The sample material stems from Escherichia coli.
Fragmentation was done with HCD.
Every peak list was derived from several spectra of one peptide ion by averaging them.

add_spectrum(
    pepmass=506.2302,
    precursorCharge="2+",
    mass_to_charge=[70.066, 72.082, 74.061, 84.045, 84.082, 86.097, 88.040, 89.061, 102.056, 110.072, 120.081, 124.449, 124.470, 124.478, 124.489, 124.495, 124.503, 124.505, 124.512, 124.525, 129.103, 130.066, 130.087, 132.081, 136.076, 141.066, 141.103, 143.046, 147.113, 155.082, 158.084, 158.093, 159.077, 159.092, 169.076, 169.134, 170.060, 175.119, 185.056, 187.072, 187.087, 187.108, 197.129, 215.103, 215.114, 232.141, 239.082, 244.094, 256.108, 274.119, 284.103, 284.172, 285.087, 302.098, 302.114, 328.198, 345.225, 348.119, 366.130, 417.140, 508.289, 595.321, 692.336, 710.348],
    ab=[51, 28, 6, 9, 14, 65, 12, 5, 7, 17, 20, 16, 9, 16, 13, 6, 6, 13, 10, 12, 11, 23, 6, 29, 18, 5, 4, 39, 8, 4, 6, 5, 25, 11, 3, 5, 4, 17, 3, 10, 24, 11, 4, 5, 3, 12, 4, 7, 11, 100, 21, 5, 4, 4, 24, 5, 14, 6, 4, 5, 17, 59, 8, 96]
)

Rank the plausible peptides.
DWDSYLGR (secure, 99%)

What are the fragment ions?
274.12	a2
710.35	y6
86.10	imm(L/I)
595.32	y5
302.11	b2
284.10	b2-H2O
136.08	imm(Y)
175.12	y1
508.29	y4
345.23	y3
232.14	y2
88.04	a1
159.09	imm(W)
692.34	y6-H2O
348.12	int DSY-H2O
328.20	y3-NH3
417.14	b3
158.09	y1-NH3
366.13	int DSY
215.11	y2-NH3

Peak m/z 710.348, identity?
The peak at m/z 710.348 is assigned to y6, which represents the last 6 residues (DSYLGR), charge 1+.

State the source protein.
2-iminoacetate synthase (thiH, P30140), residues 365 to 372.

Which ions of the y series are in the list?
y1, y2, y3, y4, y5 and y6.